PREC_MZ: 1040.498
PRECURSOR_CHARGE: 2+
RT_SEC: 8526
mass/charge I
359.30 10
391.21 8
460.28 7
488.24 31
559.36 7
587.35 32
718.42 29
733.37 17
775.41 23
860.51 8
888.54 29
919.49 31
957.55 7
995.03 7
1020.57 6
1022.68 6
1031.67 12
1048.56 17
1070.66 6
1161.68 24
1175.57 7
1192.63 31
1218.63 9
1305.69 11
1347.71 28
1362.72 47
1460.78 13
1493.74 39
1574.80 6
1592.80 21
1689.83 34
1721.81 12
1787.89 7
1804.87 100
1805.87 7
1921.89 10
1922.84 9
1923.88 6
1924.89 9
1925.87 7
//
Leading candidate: (tmt)-EEVMGLC(cam)IGELNDDTR, probability 99%
Mods: a TMT 6/10/11-plex tag on the N-terminus and carbamidomethylation on C7
Formula: C82[13C]4H143N22[15N]O32S2
Theoretical neutral mass: 2078.9815 Da
Explained intensity: 89%
Backbone bonds with an ion: 13 of 15
Protein's organism: Homo sapiens
Assigned peaks: 1804.87 b14; 1362.72 y12; 1493.74 y13; 1689.83 b13; 587.35 b3; 1192.63 y10; 919.49 y8; 488.24 b2; 888.54 b6; 718.42 b4; 1347.71 b10; 1161.68 b8; 775.41 b5; 1592.80 y14; 733.37 y6; 1048.56 b7; 1460.78 b11; 1721.81 y15; 1031.67 p-H2O 2+; 1305.69 y11; 359.30 b1; 1218.63 b9; 391.21 y3; 860.51 a6; 1787.89 b14-NH3; 559.36 a3; 1805.87 b14 13C; 1175.57 y10-NH3; 1020.57 a7

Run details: The sample was taken from Homo sapiens. Sample details: run type: fraction series; strain: Jurkat; material: cells; health: T-cell acute lymphoblastic leukemia cell line; time: 4 hours; tmt channels: vehicle (DMSO) x3, ALV1 1 µM, ALV2 1 µM; fraction: 22. The protein sample was treated with trypsin for digestion. How were the spectra acquired? On Orbitrap Fusion Lumos, using CID. Low-resolution MS/MS; allow 0.5 m/z on fragment masses.